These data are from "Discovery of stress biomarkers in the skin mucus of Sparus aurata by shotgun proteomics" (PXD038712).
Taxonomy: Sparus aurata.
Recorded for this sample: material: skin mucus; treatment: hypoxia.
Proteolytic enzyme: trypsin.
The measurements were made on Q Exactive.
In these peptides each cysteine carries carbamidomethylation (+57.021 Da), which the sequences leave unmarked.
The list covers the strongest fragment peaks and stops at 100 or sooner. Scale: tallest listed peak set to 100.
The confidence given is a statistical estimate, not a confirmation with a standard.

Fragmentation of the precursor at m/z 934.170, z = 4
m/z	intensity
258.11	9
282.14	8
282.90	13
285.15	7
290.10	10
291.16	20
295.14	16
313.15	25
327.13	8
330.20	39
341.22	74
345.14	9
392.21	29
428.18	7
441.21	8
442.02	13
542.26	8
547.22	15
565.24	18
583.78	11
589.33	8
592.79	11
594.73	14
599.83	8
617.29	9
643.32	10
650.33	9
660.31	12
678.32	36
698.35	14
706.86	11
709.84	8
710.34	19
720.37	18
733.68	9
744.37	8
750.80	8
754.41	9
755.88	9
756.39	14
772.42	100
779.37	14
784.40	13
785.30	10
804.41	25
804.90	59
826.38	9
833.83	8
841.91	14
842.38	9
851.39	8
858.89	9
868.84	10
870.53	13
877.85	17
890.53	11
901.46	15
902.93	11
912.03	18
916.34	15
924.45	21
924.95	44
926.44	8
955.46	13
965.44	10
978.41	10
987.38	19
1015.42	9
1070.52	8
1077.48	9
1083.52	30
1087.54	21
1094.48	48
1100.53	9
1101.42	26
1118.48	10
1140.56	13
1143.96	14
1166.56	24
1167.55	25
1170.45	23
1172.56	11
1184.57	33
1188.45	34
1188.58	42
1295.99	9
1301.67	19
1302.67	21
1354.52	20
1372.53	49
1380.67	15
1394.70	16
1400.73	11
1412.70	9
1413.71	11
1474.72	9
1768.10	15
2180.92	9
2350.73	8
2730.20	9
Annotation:
1372.53 → b14
330.20 → y3
1188.45 → b12
1101.42 → b11
313.15 → internal PNT
1170.45 → b12-H2O
1354.52 → b14-H2O
987.38 → b10
877.85 → b18-NH3²⁺
295.14 → internal PNT-H2O
1394.70 → y12-H2O
916.34 → b9
698.35 → y12-NH3²⁺
594.73 → b12²⁺
1413.71 → y12+i
1172.56 → y22-H2O²⁺
706.86 → y12²⁺
290.10 → b3
785.30 → b8
2730.20 → y26-NH3
1412.70 → y12
441.21 → internal PSQQ
282.14 → internal PSP
833.83 → b17-H2O²⁺
What it could be:
#1 SDSSPSSHMANSPSPNTSSSTSSTPSQQYTHLQTPL (confidence 0.90)
PTMs: none | Molecular formula: C152H237N45O63S | Share of listed intensity explained: 24% | Cleavages seen: 9 of 35 | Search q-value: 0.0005 | From protein: Myotubularin (MTM1, A0A671WI66) | Protein positions: 572-607 | Measured neutral mass: 3732.651 Da
Probable co-eluting peptide: SPDGAHLTWEPPSVTSGK, charge 2, m/z 933.45; its peaks: y3 291.16, y4 392.21, b5 428.18, b6 565.24, b7 678.32, y8 772.42, b8 779.37, y9 901.46, b9 965.44, y10 1087.54, b10 1094.48, y11 1188.58, y12 1301.67